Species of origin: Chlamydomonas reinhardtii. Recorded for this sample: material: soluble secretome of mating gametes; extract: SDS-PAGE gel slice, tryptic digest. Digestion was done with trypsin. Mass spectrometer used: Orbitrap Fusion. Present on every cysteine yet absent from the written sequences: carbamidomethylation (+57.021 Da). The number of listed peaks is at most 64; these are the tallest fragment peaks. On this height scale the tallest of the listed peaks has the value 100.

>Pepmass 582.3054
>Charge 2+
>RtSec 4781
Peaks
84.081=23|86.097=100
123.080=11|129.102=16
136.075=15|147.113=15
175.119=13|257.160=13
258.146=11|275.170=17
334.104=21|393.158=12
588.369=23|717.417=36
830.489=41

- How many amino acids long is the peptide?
  10 amino acid residues.

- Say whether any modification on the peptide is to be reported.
  Yes, as follows: oxidation on M3.

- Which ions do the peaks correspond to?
  147.113: y_1 +K, 275.170: y_2 +Q, 588.369: y_5 +SLI, 717.417: y_6 +E, 830.489: y_7 +L, 334.104: b_3 +ADM[+15.9949], 129.102: y_1-H2O, 257.160: y_2-H2O, 258.146: y_2-NH3, 84.081: imm K-NH3, 86.097: imm L/I

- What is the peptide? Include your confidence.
  ADM[+15.9949]LESLIQK
ID confidence: 90%

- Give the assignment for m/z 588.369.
  The peak at m/z 588.369 is y_5: the last 5 residues (SLIQK), charge 1+.